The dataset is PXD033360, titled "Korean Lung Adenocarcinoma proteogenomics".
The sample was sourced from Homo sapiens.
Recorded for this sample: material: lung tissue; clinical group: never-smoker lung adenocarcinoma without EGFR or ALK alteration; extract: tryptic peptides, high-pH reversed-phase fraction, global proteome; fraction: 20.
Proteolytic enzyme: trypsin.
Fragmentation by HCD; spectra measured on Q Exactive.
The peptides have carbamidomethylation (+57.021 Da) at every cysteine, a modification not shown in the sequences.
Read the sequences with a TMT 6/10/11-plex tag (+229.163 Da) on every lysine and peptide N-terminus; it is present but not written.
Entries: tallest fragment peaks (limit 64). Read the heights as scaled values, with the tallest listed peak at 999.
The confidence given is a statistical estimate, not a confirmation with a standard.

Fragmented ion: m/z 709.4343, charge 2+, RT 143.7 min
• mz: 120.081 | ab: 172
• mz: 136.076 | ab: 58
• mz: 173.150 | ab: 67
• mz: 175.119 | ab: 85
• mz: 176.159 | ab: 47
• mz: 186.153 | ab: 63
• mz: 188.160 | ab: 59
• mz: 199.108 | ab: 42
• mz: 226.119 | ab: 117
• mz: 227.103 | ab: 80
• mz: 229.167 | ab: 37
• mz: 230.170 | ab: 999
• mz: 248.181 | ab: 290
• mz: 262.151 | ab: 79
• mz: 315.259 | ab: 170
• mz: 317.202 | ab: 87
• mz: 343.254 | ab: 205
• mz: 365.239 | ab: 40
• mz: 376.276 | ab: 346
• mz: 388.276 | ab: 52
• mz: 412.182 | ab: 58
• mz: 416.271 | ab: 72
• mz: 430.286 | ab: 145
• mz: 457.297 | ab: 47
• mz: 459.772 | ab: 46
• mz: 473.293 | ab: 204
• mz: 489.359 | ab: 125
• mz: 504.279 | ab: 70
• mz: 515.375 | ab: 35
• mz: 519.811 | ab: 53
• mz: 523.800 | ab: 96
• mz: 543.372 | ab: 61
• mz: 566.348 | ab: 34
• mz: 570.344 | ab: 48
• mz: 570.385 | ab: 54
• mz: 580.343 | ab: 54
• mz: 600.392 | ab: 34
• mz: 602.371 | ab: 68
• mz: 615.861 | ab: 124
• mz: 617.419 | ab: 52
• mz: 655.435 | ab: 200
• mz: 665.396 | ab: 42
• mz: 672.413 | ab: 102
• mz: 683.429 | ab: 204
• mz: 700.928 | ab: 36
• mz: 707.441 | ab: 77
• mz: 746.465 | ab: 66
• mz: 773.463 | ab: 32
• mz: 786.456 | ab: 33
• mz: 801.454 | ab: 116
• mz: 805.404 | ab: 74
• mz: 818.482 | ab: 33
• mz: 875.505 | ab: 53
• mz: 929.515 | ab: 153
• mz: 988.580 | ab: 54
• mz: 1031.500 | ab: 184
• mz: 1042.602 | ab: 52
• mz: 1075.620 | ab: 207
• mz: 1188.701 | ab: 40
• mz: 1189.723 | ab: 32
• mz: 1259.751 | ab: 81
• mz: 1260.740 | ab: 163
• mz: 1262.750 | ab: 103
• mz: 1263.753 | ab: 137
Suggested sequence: ISLEEQLK
Match confidence: 0.99
Modifications: only the fixed ones | Precursor error: -3.8 ppm | Share of listed intensity explained: 44% | Bonds covered: 7 of 7 | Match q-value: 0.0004 | Observed mass: 1416.854 Da
Annotated peaks: cleaved tag = 230.170, a1+ = 315.259, b1+ = 343.254, y1+ = 376.276, b2+ = 430.286, y2+ = 489.359, a3+ = 515.375, b3+ = 543.372, y3-NH3+ = 600.392, y3+ = 617.419, b4+ = 672.413, parent-NH3++ = 700.928, y4+ = 746.465, a5+ = 773.463, b5+ = 801.454, y5+ = 875.505, b6+ = 929.515, y6+ = 988.580, b7+ = 1042.602, y7+ = 1075.620